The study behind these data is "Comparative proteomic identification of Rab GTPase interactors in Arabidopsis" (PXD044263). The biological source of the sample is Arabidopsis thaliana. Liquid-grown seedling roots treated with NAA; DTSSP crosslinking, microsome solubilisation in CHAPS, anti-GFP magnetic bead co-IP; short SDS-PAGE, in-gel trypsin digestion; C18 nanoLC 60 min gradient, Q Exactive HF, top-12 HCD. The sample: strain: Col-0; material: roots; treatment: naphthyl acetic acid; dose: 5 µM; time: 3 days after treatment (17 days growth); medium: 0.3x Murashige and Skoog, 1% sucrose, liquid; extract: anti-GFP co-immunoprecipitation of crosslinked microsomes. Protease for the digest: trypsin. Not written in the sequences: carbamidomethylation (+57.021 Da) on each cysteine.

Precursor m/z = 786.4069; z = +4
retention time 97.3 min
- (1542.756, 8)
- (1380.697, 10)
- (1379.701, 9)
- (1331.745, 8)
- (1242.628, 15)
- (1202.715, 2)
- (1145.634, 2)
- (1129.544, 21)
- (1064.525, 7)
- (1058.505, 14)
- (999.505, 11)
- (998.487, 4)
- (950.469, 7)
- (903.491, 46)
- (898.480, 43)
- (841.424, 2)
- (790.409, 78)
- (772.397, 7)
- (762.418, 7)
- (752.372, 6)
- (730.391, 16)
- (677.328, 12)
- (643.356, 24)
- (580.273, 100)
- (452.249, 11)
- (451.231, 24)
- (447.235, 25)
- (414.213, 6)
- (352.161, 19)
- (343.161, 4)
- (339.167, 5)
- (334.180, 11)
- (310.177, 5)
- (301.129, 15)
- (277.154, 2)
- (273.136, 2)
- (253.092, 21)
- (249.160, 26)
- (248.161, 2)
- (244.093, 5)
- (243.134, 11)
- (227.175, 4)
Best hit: HDVVEPILLEVDQIYHLACPASPVHYK
Match probability: 99%
PTMs: only the fixed ones
Formula: C144H220N36O41S
Calculated mass: 3141.5957 Da
Mass error: +0.9 ppm
Share of listed intensity explained: 93%
Backbone bonds with an ion: 18 of 26
Order not shown by the fragments: H1-D2, L9-E10, V11-I14, P20-A21, P23-V24, Y26-K27
Peak annotations: 227.175 -> IL internal, 243.134 -> LE internal, 244.093 -> DQ internal, 249.160 -> IY-CO internal, 253.092 -> b2, 273.136 -> YH-CO internal, 277.154 -> IY internal, 301.129 -> YH internal, 310.177 -> y2, 339.167 -> b6(2+), 343.161 -> VDQ internal, 352.161 -> b3, 414.213 -> IYH internal, 447.235 -> y3, 451.231 -> b4, 452.249 -> b8(2+), 580.273 -> b5, 643.356 -> y5, 677.328 -> b6, 730.391 -> y6, 762.418 -> a7, 772.397 -> b7-H2O, 790.409 -> b7, 898.480 -> y8, 903.491 -> b8, 999.505 -> y17(2+), 1058.505 -> y9, 1129.544 -> y10, 1145.634 -> b10, 1242.628 -> y11, 1379.701 -> y12, 1380.697 -> y12 iso1, 1542.756 -> y13